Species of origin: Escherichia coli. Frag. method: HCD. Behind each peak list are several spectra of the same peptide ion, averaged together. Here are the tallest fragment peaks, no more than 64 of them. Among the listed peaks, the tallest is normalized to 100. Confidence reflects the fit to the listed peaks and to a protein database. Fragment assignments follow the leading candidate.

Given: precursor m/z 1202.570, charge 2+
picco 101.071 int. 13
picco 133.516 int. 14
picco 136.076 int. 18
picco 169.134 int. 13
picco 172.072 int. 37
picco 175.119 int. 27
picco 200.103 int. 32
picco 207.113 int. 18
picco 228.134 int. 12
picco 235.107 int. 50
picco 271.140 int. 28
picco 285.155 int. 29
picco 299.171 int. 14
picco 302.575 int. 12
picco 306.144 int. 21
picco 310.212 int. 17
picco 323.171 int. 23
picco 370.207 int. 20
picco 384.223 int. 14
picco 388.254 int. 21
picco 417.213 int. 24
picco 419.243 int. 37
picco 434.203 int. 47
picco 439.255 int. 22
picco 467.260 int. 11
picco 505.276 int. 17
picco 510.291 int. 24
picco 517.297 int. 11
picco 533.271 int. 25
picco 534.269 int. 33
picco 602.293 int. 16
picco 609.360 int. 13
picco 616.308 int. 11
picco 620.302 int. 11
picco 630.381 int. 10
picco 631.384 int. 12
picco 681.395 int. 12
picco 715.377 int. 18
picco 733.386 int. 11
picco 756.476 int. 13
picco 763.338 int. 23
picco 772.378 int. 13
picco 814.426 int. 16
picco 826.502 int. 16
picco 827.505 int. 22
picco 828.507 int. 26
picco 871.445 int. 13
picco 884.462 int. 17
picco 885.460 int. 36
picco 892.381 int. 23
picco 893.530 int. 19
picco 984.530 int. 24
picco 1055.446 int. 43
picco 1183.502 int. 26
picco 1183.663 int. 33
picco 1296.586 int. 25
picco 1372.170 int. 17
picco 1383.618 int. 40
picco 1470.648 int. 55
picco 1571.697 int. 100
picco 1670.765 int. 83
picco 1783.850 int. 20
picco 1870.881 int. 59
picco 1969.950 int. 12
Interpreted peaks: [(175.119, "y1"), (419.243, "y3"), (763.338, "y6"), (892.381, "y7"), (1055.446, "y8"), (1183.502, "y9"), (1296.586, "y10"), (1383.618, "y11"), (1470.648, "y12"), (1571.697, "y13"), (1670.765, "y14"), (1783.850, "y15"), (1969.950, "y17"), (235.107, "b2"), (306.144, "b3"), (1870.881, "b17"), (207.113, "a2"), (101.071, "imm. Q"), (136.076, "imm. Y")]
Likeliest peptide: YAAQ(deam)VSIVTSSLQYENDDLMR (prob. 0.99)
Modifications: deamidation on Q4
Elemental formula: C103H162N26O38S
Calculated monoisotopic mass: 2403.1264 Da
Cleavages seen: 16 of 20
Organism: Escherichia coli
Residues whose order the peaks leave open: Y1-A2, V5-S6, N16-D17, L19-M20